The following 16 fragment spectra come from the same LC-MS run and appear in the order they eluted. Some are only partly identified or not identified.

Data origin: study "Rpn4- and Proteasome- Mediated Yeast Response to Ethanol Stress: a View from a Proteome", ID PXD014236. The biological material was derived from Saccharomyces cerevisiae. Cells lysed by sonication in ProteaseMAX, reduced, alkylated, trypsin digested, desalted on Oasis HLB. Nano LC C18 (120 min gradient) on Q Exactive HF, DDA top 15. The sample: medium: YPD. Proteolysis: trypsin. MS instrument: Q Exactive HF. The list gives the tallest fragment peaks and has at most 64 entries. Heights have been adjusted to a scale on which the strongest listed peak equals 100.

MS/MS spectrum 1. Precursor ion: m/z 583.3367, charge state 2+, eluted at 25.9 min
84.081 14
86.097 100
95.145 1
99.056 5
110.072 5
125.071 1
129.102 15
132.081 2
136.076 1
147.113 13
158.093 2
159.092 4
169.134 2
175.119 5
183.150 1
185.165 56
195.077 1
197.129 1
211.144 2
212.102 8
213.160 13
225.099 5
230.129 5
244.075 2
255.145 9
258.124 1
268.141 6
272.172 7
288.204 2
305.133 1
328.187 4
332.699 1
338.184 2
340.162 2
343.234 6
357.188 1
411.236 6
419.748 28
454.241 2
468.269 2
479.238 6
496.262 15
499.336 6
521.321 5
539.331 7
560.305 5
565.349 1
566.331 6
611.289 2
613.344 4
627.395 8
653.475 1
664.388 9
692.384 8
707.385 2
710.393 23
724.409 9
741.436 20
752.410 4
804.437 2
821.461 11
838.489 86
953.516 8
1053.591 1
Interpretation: IVDPNQRPVK (prob. 0.99)
Peak identities: 84.08 immonium K-NH3, 86.10 immonium L/I, 129.10 y1-H2O, 147.11 y1, 169.13 PV-CO internal, 185.17 a2, 197.13 PV internal, 212.10 PN internal, 213.16 b2, 328.19 b3, 340.16 PNQ internal, 343.23 y3, 411.24 y7-NH3++, 419.75 y7++, 496.26 PNQR internal, 499.34 y4, 627.40 y5, 692.38 PNQRPV internal, 724.41 y6-NH3, 741.44 y6, 821.46 y7-NH3, 838.49 y7, 953.52 y8

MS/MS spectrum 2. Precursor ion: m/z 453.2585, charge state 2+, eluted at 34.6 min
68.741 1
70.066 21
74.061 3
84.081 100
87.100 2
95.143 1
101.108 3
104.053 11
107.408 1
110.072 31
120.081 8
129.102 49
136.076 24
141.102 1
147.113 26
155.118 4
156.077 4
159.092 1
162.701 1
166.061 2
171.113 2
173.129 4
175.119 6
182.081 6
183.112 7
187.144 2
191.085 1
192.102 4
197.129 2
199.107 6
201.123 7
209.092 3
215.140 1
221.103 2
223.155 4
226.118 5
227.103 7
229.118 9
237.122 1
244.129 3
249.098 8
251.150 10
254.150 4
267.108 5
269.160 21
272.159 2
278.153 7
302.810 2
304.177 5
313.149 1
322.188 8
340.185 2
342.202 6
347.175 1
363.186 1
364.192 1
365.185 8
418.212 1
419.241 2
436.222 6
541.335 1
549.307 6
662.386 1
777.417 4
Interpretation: KDILASMK (prob. 0.99)
Peak identities: 84.08 immonium K-NH3, 101.11 a1, 104.05 immonium M, 129.10 y1-H2O, 147.11 y1, 226.12 b2-H2O, 227.10 b2-NH3, 244.13 b2, 278.15 y2, 340.19 b3-NH3, 347.18 y3-H2O, 365.19 y3, 418.21 y4-H2O, 436.22 y4, 541.34 b5, 549.31 y5, 662.39 y6, 777.42 y7

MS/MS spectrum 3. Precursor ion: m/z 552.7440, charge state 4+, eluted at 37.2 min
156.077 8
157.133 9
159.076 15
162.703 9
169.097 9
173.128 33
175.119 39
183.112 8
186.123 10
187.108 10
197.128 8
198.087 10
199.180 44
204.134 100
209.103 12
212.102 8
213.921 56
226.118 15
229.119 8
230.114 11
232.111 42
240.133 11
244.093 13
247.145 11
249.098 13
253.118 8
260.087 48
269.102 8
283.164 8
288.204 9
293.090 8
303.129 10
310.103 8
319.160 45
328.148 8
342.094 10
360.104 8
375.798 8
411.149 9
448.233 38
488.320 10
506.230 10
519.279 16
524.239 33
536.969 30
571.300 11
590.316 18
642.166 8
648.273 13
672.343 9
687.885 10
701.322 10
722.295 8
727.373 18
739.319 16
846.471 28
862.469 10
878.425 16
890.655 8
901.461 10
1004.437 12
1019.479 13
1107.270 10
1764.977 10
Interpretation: SGDALKEDDEEYEHATVDGK (prob. 0.90)
Peak identities: 186.12 y2-H2O, 187.11 y2-NH3, 204.13 y2, 244.09 GDA internal, 260.09 b3, 319.16 y3, 342.09 EDD-H2O internal, 360.10 EDD internal, 519.28 y5, 590.32 y6, 727.37 y7, 1019.48 y9

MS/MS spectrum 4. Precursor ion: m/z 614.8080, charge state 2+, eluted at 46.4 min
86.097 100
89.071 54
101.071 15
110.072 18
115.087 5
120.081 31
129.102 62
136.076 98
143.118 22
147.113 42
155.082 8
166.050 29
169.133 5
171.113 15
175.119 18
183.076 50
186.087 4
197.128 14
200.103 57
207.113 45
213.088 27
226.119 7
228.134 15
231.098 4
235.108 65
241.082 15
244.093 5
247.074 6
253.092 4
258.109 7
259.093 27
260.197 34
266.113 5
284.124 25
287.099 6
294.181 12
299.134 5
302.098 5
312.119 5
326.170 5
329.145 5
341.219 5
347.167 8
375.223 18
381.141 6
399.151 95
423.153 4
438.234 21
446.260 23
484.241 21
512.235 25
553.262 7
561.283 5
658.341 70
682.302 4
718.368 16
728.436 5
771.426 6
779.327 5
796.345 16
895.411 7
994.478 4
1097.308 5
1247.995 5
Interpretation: AQEEIPDADLK (prob. 0.99)
Peak identities: 86.10 immonium L/I, 101.07 immonium Q, 129.10 y1-H2O, 147.11 y1, 183.08 b2-NH3, 200.10 b2, 260.20 y2, 284.12 PDA internal, 302.10 DAD internal, 312.12 b3-NH3, 326.17 IPD internal, 329.15 b3, 375.22 y3, 399.15 PDAD internal, 446.26 y4, 512.24 PDADL internal, 553.26 b5-H2O, 561.28 y5, 658.34 y6, 771.43 y7

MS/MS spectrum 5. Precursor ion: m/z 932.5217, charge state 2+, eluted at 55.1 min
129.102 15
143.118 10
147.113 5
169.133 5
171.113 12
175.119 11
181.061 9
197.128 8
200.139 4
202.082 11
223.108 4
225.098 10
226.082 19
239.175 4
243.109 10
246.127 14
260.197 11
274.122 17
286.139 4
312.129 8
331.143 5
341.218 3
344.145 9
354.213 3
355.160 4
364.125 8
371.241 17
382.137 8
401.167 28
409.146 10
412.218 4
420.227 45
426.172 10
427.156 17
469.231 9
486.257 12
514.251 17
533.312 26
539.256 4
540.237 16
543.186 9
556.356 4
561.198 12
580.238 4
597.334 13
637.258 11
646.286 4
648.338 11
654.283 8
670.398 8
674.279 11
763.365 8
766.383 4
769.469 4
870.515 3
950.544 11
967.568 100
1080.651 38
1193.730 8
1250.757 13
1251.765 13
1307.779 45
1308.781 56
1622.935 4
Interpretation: QNSNLGGIIPTVNGKPVR (prob. 0.99)
Peak identities: 143.12 LG-CO internal, 169.13 PV-CO internal, 171.11 LG internal, 175.12 y1, 197.13 PV internal, 202.08 NS internal, 225.10 b2-H2O, 226.08 b2-NH3, 243.11 b2, 312.13 b3-H2O, 341.22 LGGI internal, 354.21 y3-NH3, 371.24 y3, 412.22 PTVN internal, 426.17 b4-H2O, 427.16 b4-NH3, 539.26 b5-H2O, 540.24 b5-NH3, 556.36 y5, 597.33 PTVNGK internal, 654.28 b7-NH3, 670.40 y6, 766.38 b8-H2O, 769.47 y7, 870.52 y8, 950.54 y9-NH3, 967.57 y9, 1080.65 y10, 1193.73 y11, 1250.76 y12, 1251.77 y12 isotope, 1307.78 y13, 1308.78 y13 isotope

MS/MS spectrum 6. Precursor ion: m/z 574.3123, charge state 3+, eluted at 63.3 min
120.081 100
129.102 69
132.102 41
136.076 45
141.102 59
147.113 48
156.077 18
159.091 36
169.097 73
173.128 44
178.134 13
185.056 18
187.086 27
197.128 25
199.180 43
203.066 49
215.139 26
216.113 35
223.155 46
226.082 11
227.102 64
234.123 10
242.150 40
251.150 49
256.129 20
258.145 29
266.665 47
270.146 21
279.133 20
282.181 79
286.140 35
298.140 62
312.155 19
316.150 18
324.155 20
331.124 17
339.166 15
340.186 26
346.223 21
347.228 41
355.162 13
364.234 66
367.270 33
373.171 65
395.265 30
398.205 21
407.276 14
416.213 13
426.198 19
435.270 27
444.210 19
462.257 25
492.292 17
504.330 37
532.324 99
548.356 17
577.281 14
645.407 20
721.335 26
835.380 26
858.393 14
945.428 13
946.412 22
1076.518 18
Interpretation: PALIHILQNGSDDSLK (prob. 0.99)
Peak identities: 129.10 y1-H2O, 141.10 a2, 147.11 y1, 169.10 b2, 266.67 b5++, 282.18 b3, 298.14 DSL-H2O internal, 316.15 DSL internal, 347.23 y3, 364.23 LIH internal, 367.27 a4, 395.27 b4, 435.27 ALIH internal, 462.26 y4, 492.29 b9-NH3++, 504.33 a5, 532.32 b5, 577.28 y5, 645.41 b6, 721.34 y7, 835.38 y8, 945.43 y9-H2O, 946.41 y9-NH3, 1076.52 y10

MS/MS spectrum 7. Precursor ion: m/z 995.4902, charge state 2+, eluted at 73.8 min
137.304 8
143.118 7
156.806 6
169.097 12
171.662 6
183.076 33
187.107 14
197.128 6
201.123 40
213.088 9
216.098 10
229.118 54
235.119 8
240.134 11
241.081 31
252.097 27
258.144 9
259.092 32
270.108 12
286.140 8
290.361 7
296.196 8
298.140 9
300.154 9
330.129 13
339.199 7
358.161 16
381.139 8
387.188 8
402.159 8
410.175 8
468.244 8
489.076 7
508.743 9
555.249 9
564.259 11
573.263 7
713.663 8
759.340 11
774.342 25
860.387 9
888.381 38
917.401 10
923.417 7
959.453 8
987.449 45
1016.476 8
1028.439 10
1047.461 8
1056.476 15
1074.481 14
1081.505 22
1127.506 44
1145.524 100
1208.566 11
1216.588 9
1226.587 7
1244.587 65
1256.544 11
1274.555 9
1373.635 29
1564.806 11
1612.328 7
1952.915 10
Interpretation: VESTYGHNVSAVEEASVVL (prob. 0.90)
Peak identities: 169.10 VS-H2O internal, 187.11 VS internal, 201.12 a2, 229.12 b2, 240.13 VSA-H2O internal, 241.08 EE-H2O internal, 258.14 VSA internal, 259.09 EE internal, 298.14 b3-H2O, 300.15 AVE internal, 330.13 EEA internal, 358.16 VEE internal, 387.19 SAVE internal, 564.26 b11-H2O++, 573.26 b11++, 774.34 b7, 860.39 a8, 888.38 b8, 959.45 a9, 987.45 b9, 1056.48 b10-H2O, 1074.48 b10, 1127.51 b11-H2O, 1145.52 b11, 1216.59 a12, 1226.59 b12-H2O, 1244.59 b12, 1373.64 b13

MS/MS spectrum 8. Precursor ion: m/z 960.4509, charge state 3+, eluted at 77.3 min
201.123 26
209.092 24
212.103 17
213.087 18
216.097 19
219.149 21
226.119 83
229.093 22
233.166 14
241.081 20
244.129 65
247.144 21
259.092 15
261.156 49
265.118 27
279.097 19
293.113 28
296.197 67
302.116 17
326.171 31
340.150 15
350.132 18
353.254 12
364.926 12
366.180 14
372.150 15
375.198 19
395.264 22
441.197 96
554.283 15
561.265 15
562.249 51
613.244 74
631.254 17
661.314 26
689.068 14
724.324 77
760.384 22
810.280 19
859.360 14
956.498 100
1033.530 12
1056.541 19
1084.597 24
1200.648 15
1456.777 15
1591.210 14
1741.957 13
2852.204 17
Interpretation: EEDKEFVNNMWAWDKPVVVNGEDK at M+1 (prob. 0.90)
Peak identities: 241.08 b2-H2O, 244.13 y2-H2O, 259.09 b2, 296.20 PVV internal, 395.26 PVVV internal, 562.25 y5, 613.24 b5-H2O, 631.25 b5, 661.31 y6, 760.38 y7, 956.50 y9, 1084.60 y10

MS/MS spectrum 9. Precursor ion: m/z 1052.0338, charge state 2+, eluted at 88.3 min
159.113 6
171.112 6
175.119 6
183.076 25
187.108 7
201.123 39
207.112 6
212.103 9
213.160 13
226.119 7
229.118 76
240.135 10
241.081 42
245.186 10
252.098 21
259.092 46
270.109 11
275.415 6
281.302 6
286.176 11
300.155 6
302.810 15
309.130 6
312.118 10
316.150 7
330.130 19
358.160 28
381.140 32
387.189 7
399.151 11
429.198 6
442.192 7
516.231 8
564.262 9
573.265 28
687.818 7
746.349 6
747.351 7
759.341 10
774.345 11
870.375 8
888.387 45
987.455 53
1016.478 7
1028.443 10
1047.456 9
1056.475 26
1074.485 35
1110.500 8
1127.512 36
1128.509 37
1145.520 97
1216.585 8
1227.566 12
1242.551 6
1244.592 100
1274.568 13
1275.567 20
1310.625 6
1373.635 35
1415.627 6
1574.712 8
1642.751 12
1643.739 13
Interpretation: VESTYGHNVSAVEEASVVLL (prob. 0.99)
Peak identities: 159.11 VS-CO internal, 171.11 AV internal, 187.11 VS internal, 201.12 a2, 213.16 VL internal, 229.12 b2, 241.08 EE-H2O internal, 245.19 y2, 259.09 EE internal, 286.18 SVV internal, 300.16 AVE internal, 309.13 GHN internal, 312.12 EEA-H2O internal, 316.15 b3, 330.13 EEA internal, 358.16 VEE internal, 387.19 SAVE internal, 429.20 AVEE internal, 564.26 b11-H2O++, 573.27 b11++, 746.35 a7, 774.35 b7, 870.38 b8-H2O, 888.39 b8, 987.46 b9, 1056.48 b10-H2O, 1074.49 b10, 1127.51 b11-H2O, 1128.51 b11-NH3, 1145.52 b11, 1227.57 b12-NH3, 1244.59 b12, 1373.64 b13, 1642.75 b16-H2O

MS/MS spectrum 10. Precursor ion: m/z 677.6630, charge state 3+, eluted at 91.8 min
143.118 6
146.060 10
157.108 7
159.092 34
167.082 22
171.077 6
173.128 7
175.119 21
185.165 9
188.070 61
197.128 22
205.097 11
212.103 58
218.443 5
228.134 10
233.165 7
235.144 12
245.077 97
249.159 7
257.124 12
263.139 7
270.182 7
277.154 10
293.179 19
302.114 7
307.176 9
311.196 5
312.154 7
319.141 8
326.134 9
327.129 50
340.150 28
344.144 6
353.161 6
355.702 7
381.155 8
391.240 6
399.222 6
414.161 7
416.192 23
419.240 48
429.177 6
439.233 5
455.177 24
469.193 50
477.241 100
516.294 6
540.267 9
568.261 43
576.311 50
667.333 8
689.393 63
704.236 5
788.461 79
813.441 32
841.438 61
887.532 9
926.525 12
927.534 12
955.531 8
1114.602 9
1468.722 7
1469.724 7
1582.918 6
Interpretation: YVRPPPMLTSPNDFPNW (prob. 0.70); YVRPPPMITSPNDFPNW (prob. 0.30)
These differ only by I and L, which have the same mass.
Peak identities (best match): 159.09 immonium W, 205.10 y1, 235.14 a2, 263.14 b2, 302.11 y2-NH3, 307.18 b5++, 319.14 y2, 355.70 b6++, 391.24 a3, 416.19 y3, 419.24 b3, 516.29 b4, 813.44 a7, 841.44 b7, 1468.72 b13, 1469.72 b13 isotope

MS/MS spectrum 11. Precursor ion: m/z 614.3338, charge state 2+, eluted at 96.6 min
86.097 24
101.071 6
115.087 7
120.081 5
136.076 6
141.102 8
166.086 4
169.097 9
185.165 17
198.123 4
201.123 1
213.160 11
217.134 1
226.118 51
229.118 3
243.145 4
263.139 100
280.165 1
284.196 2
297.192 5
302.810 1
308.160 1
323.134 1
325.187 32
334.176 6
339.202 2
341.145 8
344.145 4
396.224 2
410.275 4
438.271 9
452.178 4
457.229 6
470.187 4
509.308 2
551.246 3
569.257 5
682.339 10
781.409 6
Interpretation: LVEDPQVIAPF (prob. 0.99)
Peak identities: 86.10 immonium L/I, 101.07 immonium Q, 120.08 immonium F, 141.10 AP-CO internal, 166.09 y1, 169.10 AP internal, 185.17 a2, 198.12 PQ-CO internal, 201.12 VE-CO internal, 213.16 b2, 226.12 PQ internal, 229.12 VE internal, 263.14 y2, 284.20 VIA internal, 325.19 PQV internal, 334.18 y3, 341.15 DPQ internal, 344.15 VED internal, 438.27 PQVI internal, 457.23 b4, 470.19 EDPQ internal, 509.31 PQVIA internal, 682.34 b6, 781.41 b7

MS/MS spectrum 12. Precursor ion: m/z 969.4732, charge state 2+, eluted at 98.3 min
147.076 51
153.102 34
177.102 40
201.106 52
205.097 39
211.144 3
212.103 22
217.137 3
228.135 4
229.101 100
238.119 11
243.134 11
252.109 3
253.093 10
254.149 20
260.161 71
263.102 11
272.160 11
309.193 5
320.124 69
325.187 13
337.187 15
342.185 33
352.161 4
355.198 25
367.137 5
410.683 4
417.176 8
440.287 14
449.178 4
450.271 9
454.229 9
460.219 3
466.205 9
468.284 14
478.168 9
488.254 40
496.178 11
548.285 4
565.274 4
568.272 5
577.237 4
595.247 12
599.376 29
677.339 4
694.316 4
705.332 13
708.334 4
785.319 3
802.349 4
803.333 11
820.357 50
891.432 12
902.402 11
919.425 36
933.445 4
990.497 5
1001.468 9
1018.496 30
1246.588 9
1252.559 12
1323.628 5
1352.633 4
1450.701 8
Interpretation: GFDIPNIENHDVVPMLQ (prob. 0.30)
Peak identities: 147.08 y1, 177.10 a2, 205.10 b2, 243.13 y2-NH3, 260.16 y2, 320.12 b3, 325.19 IPN internal, 342.19 PML internal, 352.16 HDV internal, 367.14 NHD internal, 454.23 PNIE internal, 466.21 NHDV internal, 488.25 y4, 496.18 ENHD internal, 568.27 PNIEN internal, 705.33 PNIENH internal, 1252.56 b11, 1450.70 b13

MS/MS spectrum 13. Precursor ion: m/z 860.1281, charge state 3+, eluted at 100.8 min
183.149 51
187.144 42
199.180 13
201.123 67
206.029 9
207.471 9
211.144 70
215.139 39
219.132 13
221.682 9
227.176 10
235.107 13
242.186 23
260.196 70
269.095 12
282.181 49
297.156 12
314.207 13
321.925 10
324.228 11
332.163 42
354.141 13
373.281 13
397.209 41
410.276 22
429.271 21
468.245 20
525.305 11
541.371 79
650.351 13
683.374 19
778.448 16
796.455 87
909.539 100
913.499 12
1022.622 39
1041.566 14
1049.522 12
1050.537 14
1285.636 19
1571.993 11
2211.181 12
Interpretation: KPADLASLLLNSAGDAQGDEAPALKL (prob. 0.90)
Peak identities: 187.14 y3++, 199.18 LL-CO internal, 201.12 SL internal, 227.18 LL internal, 242.19 y2-H2O, 260.20 y2, 282.18 PAL internal, 314.21 SLL internal, 373.28 y3, 397.21 PADL internal, 410.28 PALK internal, 468.25 PADLA internal, 525.31 b5, 541.37 y5, 683.37 b7, 778.45 b8-H2O, 796.46 b8, 909.54 b9, 913.50 y9, 1022.62 b10, 1041.57 y10

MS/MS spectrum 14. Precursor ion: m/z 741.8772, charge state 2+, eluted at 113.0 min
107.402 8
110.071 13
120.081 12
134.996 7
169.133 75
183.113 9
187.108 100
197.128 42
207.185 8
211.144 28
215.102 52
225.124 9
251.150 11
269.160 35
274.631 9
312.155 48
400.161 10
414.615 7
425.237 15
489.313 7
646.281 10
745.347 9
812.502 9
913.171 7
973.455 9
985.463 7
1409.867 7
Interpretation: DVVPVDLVDFDHL (prob. 0.90)
Peak identities: 110.07 immonium H, 120.08 immonium F, 169.13 VP-CO internal, 187.11 a2, 197.13 VP internal, 215.10 b2, 251.15 y2-H2O, 269.16 y2, 312.16 PVD internal, 400.16 FDH internal, 425.24 PVDL internal, 646.28 y5, 745.35 y6, 973.46 y8

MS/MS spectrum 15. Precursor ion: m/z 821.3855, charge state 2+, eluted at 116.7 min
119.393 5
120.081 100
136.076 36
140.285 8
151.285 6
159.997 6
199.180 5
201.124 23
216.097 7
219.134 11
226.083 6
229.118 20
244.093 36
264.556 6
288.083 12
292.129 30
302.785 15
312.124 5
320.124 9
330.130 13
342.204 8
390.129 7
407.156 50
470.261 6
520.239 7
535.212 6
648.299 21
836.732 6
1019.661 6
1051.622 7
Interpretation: NEYQLLDIDDGFLS (prob. 0.85)
Peak identities: 120.08 immonium F, 136.08 immonium Y, 201.12 y2-H2O, 216.10 a2, 219.13 y2, 226.08 b2-H2O, 229.12 LD internal, 244.09 b2, 288.08 DDG internal, 292.13 YQ internal, 320.12 DGF internal, 342.20 LLD internal, 390.13 b3-NH3, 407.16 b3, 470.26 QLLD internal, 520.24 y5-H2O, 535.21 b4, 648.30 b5

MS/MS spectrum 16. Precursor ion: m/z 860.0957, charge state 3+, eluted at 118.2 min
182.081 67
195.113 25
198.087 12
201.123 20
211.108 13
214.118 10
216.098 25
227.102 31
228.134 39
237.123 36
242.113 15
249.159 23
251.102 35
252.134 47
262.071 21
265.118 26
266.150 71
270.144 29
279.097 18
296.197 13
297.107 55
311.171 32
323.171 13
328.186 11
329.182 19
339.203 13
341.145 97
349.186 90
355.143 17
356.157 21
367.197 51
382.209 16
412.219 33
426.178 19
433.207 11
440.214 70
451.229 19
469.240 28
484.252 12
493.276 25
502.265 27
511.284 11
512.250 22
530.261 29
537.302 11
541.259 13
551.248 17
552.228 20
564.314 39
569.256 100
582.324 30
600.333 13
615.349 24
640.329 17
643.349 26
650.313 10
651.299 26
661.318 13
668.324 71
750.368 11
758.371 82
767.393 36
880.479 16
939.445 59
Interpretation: LNTASIPENVEVVIC(cam)PPATYLDY (prob. 0.90)
Peak identities: 182.08 y1, 211.11 b2-NH3, 228.13 b2, 279.10 y2-H2O, 297.11 y2, 311.17 b3-H2O, 329.18 b3, 382.21 b4-H2O, 469.24 b5-H2O, 582.32 b6-H2O, 600.33 b6, 939.45 y8